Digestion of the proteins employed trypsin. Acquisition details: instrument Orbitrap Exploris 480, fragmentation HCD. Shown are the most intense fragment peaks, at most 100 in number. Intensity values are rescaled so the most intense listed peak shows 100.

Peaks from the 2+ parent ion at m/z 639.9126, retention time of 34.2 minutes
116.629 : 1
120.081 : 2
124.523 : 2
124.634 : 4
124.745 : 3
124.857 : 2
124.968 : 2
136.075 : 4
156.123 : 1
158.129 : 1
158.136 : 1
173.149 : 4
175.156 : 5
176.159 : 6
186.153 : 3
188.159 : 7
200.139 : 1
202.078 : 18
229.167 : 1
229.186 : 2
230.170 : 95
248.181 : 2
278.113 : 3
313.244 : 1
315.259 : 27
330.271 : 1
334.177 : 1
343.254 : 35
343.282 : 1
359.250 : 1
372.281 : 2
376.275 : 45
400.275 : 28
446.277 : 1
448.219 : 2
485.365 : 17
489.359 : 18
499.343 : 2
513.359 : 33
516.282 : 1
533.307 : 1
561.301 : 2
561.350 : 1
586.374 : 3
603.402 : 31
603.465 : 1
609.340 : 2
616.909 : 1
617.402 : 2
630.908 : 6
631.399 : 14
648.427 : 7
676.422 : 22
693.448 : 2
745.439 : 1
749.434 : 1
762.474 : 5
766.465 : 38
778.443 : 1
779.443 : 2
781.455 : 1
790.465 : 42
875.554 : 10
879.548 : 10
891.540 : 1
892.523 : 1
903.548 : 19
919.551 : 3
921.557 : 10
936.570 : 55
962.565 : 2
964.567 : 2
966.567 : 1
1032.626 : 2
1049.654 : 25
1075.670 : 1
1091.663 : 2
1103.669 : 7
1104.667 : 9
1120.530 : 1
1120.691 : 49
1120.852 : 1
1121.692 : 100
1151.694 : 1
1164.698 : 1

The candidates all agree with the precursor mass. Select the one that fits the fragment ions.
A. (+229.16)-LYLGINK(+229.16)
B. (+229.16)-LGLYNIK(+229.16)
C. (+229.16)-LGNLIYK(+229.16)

(B)

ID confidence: high, 99%
Interpreted peaks:
mz,ion
136.08,Imm-Y
230.17,tag ion
278.11,int(YN)
315.26,a1
334.18,int(GLY)
343.25,b1
359.25,y1-17
372.28,a2
376.28,y1
400.28,b2
448.22,int(GLYN)
485.37,a3
489.36,y2
513.36,b3
586.37,y3-17
603.40,y3
630.91,p-18(2+)
631.40,p-17(2+)
648.43,a4
676.42,b4
749.43,y4-17
762.47,a5
766.47,y4
790.47,b5
875.55,a6
879.55,y5
903.55,b6
919.55,y6-17
936.57,y6